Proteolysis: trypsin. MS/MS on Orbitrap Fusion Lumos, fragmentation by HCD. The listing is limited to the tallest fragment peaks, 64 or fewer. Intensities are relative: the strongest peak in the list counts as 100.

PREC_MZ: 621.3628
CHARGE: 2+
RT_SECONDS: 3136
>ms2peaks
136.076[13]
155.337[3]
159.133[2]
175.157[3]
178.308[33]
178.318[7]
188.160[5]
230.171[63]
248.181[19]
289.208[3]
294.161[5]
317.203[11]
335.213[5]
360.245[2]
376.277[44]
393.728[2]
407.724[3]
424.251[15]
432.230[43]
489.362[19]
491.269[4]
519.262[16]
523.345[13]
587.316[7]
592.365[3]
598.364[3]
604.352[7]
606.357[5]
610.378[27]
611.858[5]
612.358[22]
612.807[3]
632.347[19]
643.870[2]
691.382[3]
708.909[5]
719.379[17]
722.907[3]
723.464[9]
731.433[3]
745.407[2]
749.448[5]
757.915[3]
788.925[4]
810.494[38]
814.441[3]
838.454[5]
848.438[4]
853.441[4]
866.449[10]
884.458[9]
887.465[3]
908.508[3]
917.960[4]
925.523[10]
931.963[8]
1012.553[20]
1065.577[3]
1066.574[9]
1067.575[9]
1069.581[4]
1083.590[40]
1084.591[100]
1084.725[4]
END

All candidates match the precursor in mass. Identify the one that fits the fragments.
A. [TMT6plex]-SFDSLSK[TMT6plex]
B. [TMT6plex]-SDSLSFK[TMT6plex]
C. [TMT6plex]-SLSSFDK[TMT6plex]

Answer: B ([TMT6plex]-SDSLSFK[TMT6plex]). Count the b and y ions that match: 4 for A, 12 for B and 5 for C.

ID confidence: high, 99%
Fragment matches: 376.28 y1; 523.35 y2; 610.38 y3; 723.46 y4; 810.49 y5; 925.52 y6; 317.20 b1; 432.23 b2; 519.26 b3; 632.35 b4; 719.38 b5; 866.45 b6; 592.37 y3-H2O; 848.44 b6-H2O; 289.21 a1; 491.27 a3; 604.35 a4; 691.38 a5; 838.45 a6; 612.36 p-H2O 2+; 230.17 tag ion